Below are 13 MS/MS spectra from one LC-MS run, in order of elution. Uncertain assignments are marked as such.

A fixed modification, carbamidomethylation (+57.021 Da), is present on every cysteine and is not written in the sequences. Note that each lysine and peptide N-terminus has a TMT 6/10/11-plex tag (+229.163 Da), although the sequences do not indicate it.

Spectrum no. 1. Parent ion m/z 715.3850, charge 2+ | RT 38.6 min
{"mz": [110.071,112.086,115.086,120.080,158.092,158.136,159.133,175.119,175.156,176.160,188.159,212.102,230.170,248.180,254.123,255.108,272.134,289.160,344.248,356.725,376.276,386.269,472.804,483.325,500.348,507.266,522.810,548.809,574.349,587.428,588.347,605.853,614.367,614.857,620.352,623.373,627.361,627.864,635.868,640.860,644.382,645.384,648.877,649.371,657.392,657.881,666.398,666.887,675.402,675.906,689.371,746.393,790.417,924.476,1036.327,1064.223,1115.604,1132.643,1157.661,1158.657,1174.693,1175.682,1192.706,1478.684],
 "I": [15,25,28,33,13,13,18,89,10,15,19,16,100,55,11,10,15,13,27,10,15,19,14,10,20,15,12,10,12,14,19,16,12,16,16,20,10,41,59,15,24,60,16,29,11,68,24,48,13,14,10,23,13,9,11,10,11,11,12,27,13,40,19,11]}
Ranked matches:
#1 RRTS(ph)LFANR 0.90
#2 RRT(ph)SLFANR 0.10
Species: Homo sapiens
Fragment ions, assuming the first:
imm R-NH3	112.086
imm F	120.080
y1-NH3	158.092
y1	175.119
tag ion	230.170
y2-NH3	272.134
y2	289.160
b4-H3PO4++	356.725
b1	386.269
y4	507.266
y5	620.352
p-H3PO4++	666.398
y6-H3PO4	689.371
y7-H3PO4	790.417
b8-H3PO4	1157.661

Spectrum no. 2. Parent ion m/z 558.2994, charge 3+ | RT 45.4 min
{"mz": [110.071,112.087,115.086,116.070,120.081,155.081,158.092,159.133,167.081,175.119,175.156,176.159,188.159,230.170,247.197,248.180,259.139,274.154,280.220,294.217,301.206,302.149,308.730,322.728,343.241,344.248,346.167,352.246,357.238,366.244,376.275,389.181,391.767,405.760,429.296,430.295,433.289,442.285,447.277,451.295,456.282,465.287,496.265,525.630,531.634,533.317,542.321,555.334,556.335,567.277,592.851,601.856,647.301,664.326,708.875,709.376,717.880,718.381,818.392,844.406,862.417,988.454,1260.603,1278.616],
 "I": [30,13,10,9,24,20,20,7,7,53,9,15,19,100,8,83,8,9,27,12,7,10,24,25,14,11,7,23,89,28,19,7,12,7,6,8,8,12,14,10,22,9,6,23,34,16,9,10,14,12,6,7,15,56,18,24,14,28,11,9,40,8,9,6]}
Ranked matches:
#1 KGS(ph)PTPGFSTR 0.80
#2 KGSPT(ph)PGFSTR 0.15
Species: Homo sapiens
Fragment ions, assuming the first:
imm R-NH3	112.087
imm F	120.081
y1-NH3	158.092
y1	175.119
tag ion	230.170
y2-NH3	259.139
b1++	294.217
internal-PGF	302.149
b2++	322.728
y3-NH3	346.167
b3-H3PO4++	357.238
internal-PGFS	389.181
b4-H3PO4++	405.760
b5-H3PO4++	456.282
b5-H2O++	496.265
p-H3PO4+++	525.630
b7-H3PO4++	533.317

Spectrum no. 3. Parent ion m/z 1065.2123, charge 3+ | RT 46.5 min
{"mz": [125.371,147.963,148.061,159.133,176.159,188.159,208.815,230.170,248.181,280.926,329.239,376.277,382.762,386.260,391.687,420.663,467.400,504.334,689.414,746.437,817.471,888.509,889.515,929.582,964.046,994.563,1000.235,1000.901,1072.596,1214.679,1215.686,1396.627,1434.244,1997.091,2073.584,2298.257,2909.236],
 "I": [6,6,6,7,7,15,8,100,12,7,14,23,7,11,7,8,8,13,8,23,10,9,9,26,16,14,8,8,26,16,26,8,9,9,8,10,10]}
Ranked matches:
#1 VKQDSES(ph)PKSTS(ph)PSAAGGQQK 0.60
#2 VKQDSES(ph)PKS(ph)TSPSAAGGQQK 0.10
#3 VKQDS(ph)ESPKSTS(ph)PSAAGGQQK 0.10
#4 VKQDSESPKS(ph)TS(ph)PSAAGGQQK 0.05
Species: Homo sapiens
Fragment ions, assuming the first:
tag ion	230.170
b1	329.239
y1	376.277
y2	504.334
y4	689.414
y5	746.437
y6	817.471
y7	888.509
y7 isotope	889.515
b4	929.582
y9	1072.596
b7-H3PO4	1214.679

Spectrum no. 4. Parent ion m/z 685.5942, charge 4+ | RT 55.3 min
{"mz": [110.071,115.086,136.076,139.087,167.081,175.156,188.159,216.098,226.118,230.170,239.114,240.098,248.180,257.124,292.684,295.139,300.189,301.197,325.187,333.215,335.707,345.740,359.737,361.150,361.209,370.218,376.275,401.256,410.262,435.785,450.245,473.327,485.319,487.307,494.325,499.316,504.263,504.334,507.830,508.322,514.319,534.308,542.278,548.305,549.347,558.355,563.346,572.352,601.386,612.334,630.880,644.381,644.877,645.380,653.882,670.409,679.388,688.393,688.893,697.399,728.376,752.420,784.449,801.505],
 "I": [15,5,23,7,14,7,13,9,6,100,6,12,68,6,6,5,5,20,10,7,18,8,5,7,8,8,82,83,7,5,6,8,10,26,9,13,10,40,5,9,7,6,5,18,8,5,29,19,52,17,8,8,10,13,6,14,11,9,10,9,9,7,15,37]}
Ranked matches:
#1 MKT(ph)PVQYSQQQNS(ph)PQK 0.99
Species: Homo sapiens
Fragment ions:
imm Y	136.076
internal-SQ	216.098
internal-PQ	226.118
tag ion	230.170
internal-QQ	257.124
y3-NH3++	292.684
y3++	301.197
internal-PVQ	325.187
a1	333.215
y4-H3PO4++	335.707
b2++	359.737
b1	361.209
y1	376.275
b3-H3PO4++	401.256
b3++	450.245
y2-NH3	487.307
b5-H3PO4++	499.316
y2	504.334
b5++	548.305
b6-H3PO4++	563.346
y3	601.386
b6++	612.334
b7-H3PO4++	644.877
b7-H3PO4++ isotope	645.380
y4-H3PO4	670.409
b8-H3PO4++	688.393
b8-H3PO4++ isotope	688.893
b8-H2O++	728.376
b9-H3PO4++	752.420
y5-H3PO4	784.449
b3-H3PO4	801.505

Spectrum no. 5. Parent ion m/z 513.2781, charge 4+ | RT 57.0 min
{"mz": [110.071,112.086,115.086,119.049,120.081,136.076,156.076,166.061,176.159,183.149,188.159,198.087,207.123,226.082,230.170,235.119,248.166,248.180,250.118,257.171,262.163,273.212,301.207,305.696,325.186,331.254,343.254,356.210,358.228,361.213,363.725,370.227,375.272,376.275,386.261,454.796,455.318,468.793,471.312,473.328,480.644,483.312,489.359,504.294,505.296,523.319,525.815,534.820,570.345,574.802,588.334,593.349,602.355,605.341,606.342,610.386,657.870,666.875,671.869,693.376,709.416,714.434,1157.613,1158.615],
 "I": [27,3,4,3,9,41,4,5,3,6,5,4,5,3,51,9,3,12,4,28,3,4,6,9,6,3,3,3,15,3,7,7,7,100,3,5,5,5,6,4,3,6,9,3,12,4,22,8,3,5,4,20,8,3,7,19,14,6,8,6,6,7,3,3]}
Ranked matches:
#1 AS(ph)LSRPLNYEPHK 0.90
#2 ASLS(ph)RPLNYEPHK 0.05
Species: Homo sapiens
Fragment ions, assuming the first:
imm H	110.071
imm R-NH3	112.086
imm Y	136.076
internal-PH-CO	207.123
tag ion	230.170
internal-PH	235.119
y2++	257.171
a1	273.212
b1	301.207
y3++	305.696
internal-PLN	325.186
y4-H2O++	361.213
b5-H3PO4++	363.725
b2-H3PO4	370.227
y1	376.275
b7-H3PO4++	468.793
b3-H3PO4	483.312
b8-H3PO4++	525.815
b4-H3PO4	570.345
b8++	574.802
y3	610.386
b10-H3PO4++	671.869

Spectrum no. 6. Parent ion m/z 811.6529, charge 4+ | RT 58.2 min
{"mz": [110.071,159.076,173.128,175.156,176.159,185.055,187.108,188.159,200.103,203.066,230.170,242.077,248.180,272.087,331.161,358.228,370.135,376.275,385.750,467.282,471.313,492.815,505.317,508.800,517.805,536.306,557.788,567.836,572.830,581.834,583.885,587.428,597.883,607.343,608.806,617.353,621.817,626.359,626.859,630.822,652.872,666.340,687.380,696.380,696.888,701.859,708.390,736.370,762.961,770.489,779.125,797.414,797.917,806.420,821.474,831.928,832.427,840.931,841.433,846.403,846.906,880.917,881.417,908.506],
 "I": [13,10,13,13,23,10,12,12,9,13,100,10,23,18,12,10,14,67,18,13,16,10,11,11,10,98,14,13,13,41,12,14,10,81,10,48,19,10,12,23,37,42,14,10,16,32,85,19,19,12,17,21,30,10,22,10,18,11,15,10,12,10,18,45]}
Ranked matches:
#1 KGGS(ph)YTQAASSDSAQGSDVSLTACK 0.98
Species: Homo sapiens
Fragment ions:
internal-AS	159.076
internal-SD-H2O	185.055
internal-VS	187.108
internal-QA	200.103
internal-SD	203.066
tag ion	230.170
y1	376.275
b4-H3PO4++	385.750
b5-H3PO4++	467.282
b6-H3PO4++	517.805
y2	536.306
b6-H2O++	557.788
b7-H3PO4++	581.834
b1	587.428
y3	607.343
b8-H3PO4++	617.353
b7-H2O++	621.817
b7++	630.822
b9-H3PO4++	652.872
b8++	666.340
b10-H3PO4++	696.380
b10-H3PO4++ isotope	696.888
b9++	701.859
y4	708.390
b10-H2O++	736.370
b4-H3PO4	770.489
b12-H3PO4++	797.414
b12-H3PO4++ isotope	797.917
y5	821.474
b13-H3PO4++	840.931
b13-H3PO4++ isotope	841.433
b12++	846.403
b12++ isotope	846.906
b13-H2O++	880.917
b13-H2O++ isotope	881.417
y6	908.506

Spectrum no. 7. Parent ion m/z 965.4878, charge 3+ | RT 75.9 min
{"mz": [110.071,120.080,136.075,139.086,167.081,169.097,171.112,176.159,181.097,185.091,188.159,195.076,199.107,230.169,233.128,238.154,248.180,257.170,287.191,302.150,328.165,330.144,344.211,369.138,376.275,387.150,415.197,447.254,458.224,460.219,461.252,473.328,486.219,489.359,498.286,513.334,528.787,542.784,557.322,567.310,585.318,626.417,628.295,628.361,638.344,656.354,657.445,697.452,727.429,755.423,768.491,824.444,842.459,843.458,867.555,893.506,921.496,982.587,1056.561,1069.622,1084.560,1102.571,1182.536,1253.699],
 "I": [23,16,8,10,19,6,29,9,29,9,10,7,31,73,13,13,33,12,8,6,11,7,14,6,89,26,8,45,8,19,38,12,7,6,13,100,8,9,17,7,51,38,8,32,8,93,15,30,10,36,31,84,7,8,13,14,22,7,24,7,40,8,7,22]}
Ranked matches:
#1 GGPGSAVS(ph)PYPTFNPSSDVAALHK 0.95
Species: Homo sapiens
Fragment ions:
imm H	110.071
imm F	120.080
imm Y	136.075
internal-PS-H2O	167.081
internal-AV	171.112
internal-PT-H2O	181.097
internal-PS	185.091
internal-PT	199.107
tag ion	230.169
y2++	257.170
b1	287.191
b2	344.211
y1	376.275
internal-PSSD	387.150
internal-PTFN	460.219
internal-PSSDV	486.219
b4	498.286
y2	513.334
a5	557.322
b5-H2O	567.310
b5	585.318
y3	626.417
a6	628.361
b6-H2O	638.344
b6	656.354
y4	697.452
a7	727.429
b7	755.423
y5	768.491
b8-H3PO4	824.444
y6	867.555
b9-H3PO4	921.496
y7	982.587
y8	1069.622
b10-H3PO4	1084.560
b10	1182.536
y10	1253.699

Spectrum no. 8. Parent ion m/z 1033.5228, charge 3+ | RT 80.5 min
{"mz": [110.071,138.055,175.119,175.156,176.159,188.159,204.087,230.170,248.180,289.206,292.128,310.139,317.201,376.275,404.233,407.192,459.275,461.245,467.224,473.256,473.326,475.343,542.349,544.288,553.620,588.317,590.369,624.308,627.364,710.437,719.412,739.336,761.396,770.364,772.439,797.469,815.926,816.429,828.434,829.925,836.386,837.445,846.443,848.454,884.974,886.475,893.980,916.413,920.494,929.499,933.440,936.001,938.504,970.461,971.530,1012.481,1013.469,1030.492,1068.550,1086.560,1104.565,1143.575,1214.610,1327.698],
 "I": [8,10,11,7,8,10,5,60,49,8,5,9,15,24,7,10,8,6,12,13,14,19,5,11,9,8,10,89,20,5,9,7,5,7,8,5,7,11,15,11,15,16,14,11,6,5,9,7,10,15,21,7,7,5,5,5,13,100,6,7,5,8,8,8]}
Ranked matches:
#1 SSS(ph)TGNLLDKDDLAIPPPDYGAASR 0.70
#2 SSST(ph)GNLLDKDDLAIPPPDYGAASR 0.25
Species: Homo sapiens
Fragment ions, assuming the first:
y1	175.119
tag ion	230.170
a1	289.206
internal-YGA	292.128
internal-PPD	310.139
b1	317.201
b2	404.233
internal-PPPD	407.192
y5	461.245
y9++	467.224
b3-H3PO4	473.256
internal-DKD	588.317
y6	624.308
y7	739.336
y8	836.386
b12-H3PO4++	837.445
b13-H3PO4++	893.980
y9-NH3	916.413
b14-H3PO4++	929.499
y9	933.440
b8-H3PO4	971.530
y10-H2O	1012.481
y10-NH3	1013.469
y10	1030.492
b9-H3PO4	1086.560
y11	1143.575
y12	1214.610
y13	1327.698

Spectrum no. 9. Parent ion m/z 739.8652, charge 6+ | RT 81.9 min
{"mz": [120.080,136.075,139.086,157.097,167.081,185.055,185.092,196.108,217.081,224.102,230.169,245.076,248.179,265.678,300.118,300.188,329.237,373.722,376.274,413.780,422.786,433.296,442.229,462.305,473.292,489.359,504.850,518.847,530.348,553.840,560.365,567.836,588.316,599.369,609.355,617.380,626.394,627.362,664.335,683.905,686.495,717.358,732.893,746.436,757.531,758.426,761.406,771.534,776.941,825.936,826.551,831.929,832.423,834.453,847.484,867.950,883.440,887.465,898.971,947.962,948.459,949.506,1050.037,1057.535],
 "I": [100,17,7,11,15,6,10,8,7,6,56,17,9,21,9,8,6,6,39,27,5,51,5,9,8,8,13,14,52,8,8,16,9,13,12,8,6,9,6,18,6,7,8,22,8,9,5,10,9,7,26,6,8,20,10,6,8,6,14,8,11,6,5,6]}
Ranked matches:
#1 VKAS(ph)PITNDGEDEFVPSDGLDKDEYTFS(ph)PGK 0.98
Species: Homo sapiens
Fragment ions:
imm F	120.080
imm Y	136.075
internal-PS-CO	157.097
internal-PS-H2O	167.081
internal-PS	185.092
internal-ED-CO	217.081
tag ion	230.169
internal-ED	245.076
y3++	265.678
internal-PSD	300.118
y4-H3PO4++	300.188
b1	329.237
y5-H3PO4++	373.722
y1	376.274
b4-H3PO4++	413.780
y2	433.296
b5-H3PO4++	462.305
internal-DK	473.292
b6-H3PO4++	518.847
y3	530.348
b6++	567.836
internal-DKD	588.316
y4-H3PO4	599.369
b7-H2O++	609.355
b8-H3PO4++	626.394
b9-H3PO4++	683.905
b2	686.495
internal-DKDE	717.358
b9++	732.893
y5-H3PO4	746.436
b3	757.531
b10++	761.406
b11-H3PO4++	776.941
b4-H3PO4	826.551
b12-H3PO4++	834.453
y6-H3PO4	847.484
b12++	883.440
b13-H3PO4++	898.971
b13++	947.962
b13++ isotope	948.459
y15-H3PO4++	1050.037

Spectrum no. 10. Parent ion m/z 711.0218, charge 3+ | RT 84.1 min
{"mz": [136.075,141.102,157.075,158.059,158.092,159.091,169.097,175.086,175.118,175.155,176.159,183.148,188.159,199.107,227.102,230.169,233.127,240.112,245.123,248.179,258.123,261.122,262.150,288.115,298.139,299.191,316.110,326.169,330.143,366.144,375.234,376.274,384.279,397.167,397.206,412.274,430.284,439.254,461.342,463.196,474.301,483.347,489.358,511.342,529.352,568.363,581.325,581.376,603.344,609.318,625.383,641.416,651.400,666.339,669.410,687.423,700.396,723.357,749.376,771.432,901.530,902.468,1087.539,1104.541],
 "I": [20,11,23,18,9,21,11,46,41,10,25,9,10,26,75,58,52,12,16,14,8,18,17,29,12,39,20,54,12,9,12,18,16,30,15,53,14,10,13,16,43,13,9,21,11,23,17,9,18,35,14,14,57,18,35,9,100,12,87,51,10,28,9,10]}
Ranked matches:
#1 S(ph)LVGTPYWM(ox)APEVISR 0.95
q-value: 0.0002
Fragment ions:
imm Y	136.075
internal-AP-CO	141.102
y1-NH3	158.092
imm W	159.091
internal-AP	169.097
y1	175.118
internal-TP	199.107
internal-PE	227.102
tag ion	230.169
internal-PY-CO	233.127
y2-NH3	245.123
internal-PY	261.122
y2	262.150
internal-APE	298.139
internal-PEV	326.169
y3	375.234
b1	397.167
internal-APEV	397.206
b2-H3PO4	412.274
internal-PEVI	439.254
y4	474.301
b3-H3PO4	511.342
b4-H3PO4	568.363
a3	581.325
y5	603.344
b3	609.318
b4	666.339
b5-H3PO4	669.410
y6	700.396
b5-H2O	749.376
y7	771.432
y9	1104.541

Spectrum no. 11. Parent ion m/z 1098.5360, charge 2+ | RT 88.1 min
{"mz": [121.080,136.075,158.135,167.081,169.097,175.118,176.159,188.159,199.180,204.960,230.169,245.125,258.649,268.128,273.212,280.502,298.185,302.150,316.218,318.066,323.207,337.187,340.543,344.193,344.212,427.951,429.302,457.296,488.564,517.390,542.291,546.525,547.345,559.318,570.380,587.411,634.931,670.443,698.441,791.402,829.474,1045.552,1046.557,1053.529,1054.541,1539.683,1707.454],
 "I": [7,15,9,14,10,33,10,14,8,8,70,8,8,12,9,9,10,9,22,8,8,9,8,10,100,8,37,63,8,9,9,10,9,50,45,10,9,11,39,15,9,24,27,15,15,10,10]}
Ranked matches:
#1 NLLQMTDVYYS(ph)PTSVR 0.99
Species: Homo sapiens
Fragment ions:
imm Y	136.075
y1	175.118
tag ion	230.169
a1	316.218
y3-NH3	344.193
b1	344.212
a2	429.302
b2	457.296
y5-NH3	542.291
y5	559.318
b3	570.380
a4	670.443
b4	698.441
y7-H3PO4	791.402
b5	829.474
b7	1045.552
b7 isotope	1046.557
y9-H3PO4	1053.529
y9-H3PO4 isotope	1054.541

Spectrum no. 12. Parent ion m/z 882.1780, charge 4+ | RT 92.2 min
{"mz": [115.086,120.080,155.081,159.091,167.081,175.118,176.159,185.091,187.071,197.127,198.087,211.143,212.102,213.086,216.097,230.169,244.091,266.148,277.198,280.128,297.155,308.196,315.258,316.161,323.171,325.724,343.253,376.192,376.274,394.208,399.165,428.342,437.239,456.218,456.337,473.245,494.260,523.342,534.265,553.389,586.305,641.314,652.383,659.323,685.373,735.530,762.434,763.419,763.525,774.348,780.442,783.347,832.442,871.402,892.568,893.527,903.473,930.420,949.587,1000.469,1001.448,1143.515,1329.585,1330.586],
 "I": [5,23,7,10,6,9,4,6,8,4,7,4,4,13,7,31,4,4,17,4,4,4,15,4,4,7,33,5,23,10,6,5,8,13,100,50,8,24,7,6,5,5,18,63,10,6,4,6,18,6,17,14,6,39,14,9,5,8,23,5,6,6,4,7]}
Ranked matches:
#1 ILPPLEGPPAQAS(ph)PSSTMLGEGSQPDWPGGSR 0.60
#2 ILPPLEGPPAQASPS(ph)STMLGEGSQPDWPGGSR 0.10
#3 ILPPLEGPPAQASPSS(ph)TMLGEGSQPDWPGGSR 0.10
#4 ILPPLEGPPAQASPSST(ph)MLGEGSQPDWPGGSR 0.10
Species: Homo sapiens
Fragment ions, assuming the first:
internal-GP	155.081
imm W	159.091
internal-PS-H2O	167.081
y1	175.118
internal-PS	185.091
internal-EG	187.071
internal-SQ-H2O	198.087
internal-LP	211.143
internal-PGG	212.102
internal-PD	213.086
internal-SQ	216.097
tag ion	230.169
internal-GEG	244.091
internal-PPA	266.148
internal-PAQ	297.155
internal-LPP	308.196
a1	315.258
internal-GPPA	323.171
b1	343.253
y4	376.192
internal-PPAQ	394.208
internal-PDW	399.165
a2	428.342
internal-PPLE	437.239
y5-NH3	456.218
b2	456.337
y5	473.245
internal-PPLEG	494.260
b3	553.389
y6-H2O	641.314
y6	659.323
a5	735.530
b5	763.525
y7	774.348
y8	871.402
b6	892.568
b7	949.587
y11	1143.515
y13	1329.585
y13 isotope	1330.586

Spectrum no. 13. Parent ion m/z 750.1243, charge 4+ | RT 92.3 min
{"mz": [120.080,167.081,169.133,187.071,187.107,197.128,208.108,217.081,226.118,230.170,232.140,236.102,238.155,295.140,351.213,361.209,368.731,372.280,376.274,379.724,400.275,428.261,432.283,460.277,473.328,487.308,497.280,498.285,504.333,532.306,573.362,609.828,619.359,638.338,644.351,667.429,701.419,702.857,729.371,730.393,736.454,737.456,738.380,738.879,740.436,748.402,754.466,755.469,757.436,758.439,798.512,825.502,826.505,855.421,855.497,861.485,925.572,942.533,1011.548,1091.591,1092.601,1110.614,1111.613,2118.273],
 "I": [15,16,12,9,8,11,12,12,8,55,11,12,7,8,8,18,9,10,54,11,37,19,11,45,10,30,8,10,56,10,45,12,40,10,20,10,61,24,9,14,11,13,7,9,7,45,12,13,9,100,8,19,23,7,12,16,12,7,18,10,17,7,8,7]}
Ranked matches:
#1 MVIQGPSS(ph)PQGEAMVTDVLEDQK 0.95
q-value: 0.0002
Species: Homo sapiens
Fragment ions:
internal-GE	187.071
internal-TD	217.081
internal-PQ	226.118
tag ion	230.170
b1	361.209
y1	376.274
a2	432.283
b2	460.277
y2-NH3	487.308
y2	504.333
b3	573.362
y3	619.359
b4	701.419
y4-H2O	730.393
b5-H2O	740.436
y4	748.402
b5	758.439
b6	855.497
y5	861.485
b7	942.533
b8-H3PO4	1011.548

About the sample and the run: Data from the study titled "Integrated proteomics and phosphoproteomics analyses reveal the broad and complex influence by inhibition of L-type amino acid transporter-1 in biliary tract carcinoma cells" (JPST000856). Biological source: Homo sapiens. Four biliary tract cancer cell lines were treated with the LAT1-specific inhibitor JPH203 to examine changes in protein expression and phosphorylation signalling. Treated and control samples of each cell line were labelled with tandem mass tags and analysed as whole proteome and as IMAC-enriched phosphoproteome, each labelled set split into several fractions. Sample details: strain: KKU-213; material: biliary tract cancer cells; extract: IMAC phosphopeptide enrichment. The digest was prepared with trypsin. The mass spectrometer used for acquisition was Q Exactive.